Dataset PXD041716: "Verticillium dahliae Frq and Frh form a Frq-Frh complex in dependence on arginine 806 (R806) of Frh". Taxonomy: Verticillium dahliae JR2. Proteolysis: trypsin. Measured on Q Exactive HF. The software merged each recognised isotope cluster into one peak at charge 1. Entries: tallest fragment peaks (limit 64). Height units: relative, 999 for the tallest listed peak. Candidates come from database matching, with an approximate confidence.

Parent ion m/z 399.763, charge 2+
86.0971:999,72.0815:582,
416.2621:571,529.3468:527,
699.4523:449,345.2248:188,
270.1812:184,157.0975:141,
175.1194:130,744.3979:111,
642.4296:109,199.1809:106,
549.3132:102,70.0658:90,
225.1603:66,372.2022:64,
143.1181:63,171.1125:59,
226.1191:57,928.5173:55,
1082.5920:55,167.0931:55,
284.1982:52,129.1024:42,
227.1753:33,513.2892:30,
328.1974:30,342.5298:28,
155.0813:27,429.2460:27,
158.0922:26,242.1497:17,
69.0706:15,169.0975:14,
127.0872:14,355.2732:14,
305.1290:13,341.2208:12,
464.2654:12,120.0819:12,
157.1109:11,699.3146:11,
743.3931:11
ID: VGLLAGLR
Confidence: 99%
Formula: C36H67N11O9
Calculated monoisotopic mass: 797.5123 Da
Intensity explained: 83%
Residues the ladder does not order: G6-L7
Annotated peaks:
* 72.0815 = immonium V
* 86.0971 = immonium L/I
* 129.1024 = a_2
* 143.1181 = int(GL-CO)
* 157.0975 = b_2
* 158.0922 = y_1-NH3
* 171.1125 = int(GL)
* 175.1194 = y_1
* 199.1809 = int(LL-CO)
* 227.1753 = int(LL)
* 242.1497 = int(LAG)
* 270.1812 = b_3
* 284.1982 = int(GLL)
* 328.1974 = y_3-NH3
* 345.2248 = y_3
* 416.2621 = y_4
* 529.3468 = y_5
* 642.4296 = y_6
* 699.4523 = y_7